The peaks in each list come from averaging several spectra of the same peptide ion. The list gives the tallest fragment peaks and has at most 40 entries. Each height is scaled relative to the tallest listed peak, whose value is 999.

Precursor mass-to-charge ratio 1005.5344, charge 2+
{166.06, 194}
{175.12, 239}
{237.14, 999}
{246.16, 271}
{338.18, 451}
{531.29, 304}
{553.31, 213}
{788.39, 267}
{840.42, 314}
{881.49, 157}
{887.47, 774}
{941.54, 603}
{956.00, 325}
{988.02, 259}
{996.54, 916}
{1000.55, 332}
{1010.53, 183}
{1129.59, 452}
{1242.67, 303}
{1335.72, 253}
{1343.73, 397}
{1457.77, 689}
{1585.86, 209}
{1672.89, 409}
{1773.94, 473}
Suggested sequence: VHTSKNTLEIVQEGVEAR [0.99]
Chemical formula: C85H144N26O30
Calculated mass: 2009.0542 Da
Source protein: Nitrite reductase (NADH) large subunit (nirB, P08201)
Protein's organism: Escherichia coli
Order not shown by the fragments: Q12-E13, G14-E16
Assigned peaks: 175.12 is y1; 237.14 is b2; 246.16 is y2; 338.18 is b3; 531.29 is y5; 553.31 is b5; 788.39 is y7; 881.49 is b8; 887.47 is y8; 956.00 is y17^2; 996.54 is precursor-H2O^2; 1000.55 is y9; 1010.53 is b9; 1129.59 is y10; 1242.67 is y11; 1343.73 is y12; 1457.77 is y13; 1585.86 is y14; 1672.89 is y15; 1773.94 is y16

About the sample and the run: The sample analysed here came from Escherichia coli. Precursors were fragmented using HCD.